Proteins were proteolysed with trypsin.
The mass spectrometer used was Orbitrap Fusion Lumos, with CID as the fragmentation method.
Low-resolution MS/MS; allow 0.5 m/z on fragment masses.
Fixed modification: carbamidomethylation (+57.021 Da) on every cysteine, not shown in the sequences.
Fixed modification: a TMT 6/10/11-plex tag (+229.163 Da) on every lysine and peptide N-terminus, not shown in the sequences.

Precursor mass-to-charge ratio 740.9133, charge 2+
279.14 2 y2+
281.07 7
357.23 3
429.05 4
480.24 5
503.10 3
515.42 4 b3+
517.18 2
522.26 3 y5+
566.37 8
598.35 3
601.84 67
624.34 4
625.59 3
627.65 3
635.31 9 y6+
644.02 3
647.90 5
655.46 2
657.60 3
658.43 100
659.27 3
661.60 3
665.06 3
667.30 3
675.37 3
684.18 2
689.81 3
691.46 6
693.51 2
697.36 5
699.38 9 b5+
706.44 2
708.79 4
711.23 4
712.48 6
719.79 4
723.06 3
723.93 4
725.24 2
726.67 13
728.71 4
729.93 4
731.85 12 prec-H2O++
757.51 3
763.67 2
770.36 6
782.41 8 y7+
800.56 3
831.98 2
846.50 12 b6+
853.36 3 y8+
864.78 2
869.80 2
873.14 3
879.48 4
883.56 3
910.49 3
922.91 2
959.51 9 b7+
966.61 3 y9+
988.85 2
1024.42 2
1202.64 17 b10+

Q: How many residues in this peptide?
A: A total of 12 residues.

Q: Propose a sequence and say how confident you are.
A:
1. DGILAFIGDALF - almost certain, 99%

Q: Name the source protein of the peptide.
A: Carboxylic ester hydrolase (Cesl1, M0R7R1), residues 413 to 424 (shared; other genes: 1).

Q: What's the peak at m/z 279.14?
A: For m/z 279.14, the assignment is y2+: the last 2 residues (LF), charge 1+.